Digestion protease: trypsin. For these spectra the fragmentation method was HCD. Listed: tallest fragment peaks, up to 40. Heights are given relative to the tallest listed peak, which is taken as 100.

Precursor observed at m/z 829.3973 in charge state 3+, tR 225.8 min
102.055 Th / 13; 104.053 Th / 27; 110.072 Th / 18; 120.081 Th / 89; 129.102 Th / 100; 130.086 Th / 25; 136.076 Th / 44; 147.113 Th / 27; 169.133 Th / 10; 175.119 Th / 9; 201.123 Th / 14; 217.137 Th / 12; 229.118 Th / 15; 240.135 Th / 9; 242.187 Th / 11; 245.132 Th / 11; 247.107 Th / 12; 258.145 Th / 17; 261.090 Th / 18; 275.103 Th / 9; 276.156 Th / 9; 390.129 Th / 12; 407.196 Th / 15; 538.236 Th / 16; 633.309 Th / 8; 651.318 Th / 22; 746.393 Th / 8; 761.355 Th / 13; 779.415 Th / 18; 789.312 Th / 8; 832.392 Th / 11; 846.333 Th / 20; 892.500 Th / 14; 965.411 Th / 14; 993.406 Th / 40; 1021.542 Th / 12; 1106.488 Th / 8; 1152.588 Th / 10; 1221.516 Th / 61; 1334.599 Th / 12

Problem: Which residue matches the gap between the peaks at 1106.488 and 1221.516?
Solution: Gap 115.028: aspartate (D), residue mass 115.027.

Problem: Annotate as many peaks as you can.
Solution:
ion	m/z
y1	147.113
y2	276.156
y3	407.196
y4	538.236
y5	651.318
y6	779.415
y7	892.500
y8	1021.542
y9	1152.588
b2	275.103
b3	390.129
b7	789.312
b8	846.333
b9	993.406
b10	1106.488
b11	1221.516
b12	1334.599
y1-H2O	129.102
y1-NH3	130.086
y2-H2O	258.145
y5-H2O	633.309
a2	247.107
a9	965.411
internal ID-CO	201.123
internal LM-CO	217.137
internal ID	229.118
internal LK	242.187
internal LM	245.132
internal ME	261.090
immonium E	102.055
immonium M	104.053
immonium F	120.081
immonium Y	136.076

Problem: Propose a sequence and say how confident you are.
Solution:
1. (-17.03)-QYDAGRDGFIDLMELKLMMEK - very high, 99%

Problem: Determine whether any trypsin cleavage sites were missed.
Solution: Yes; the enzyme missed 2, after R6 and K16.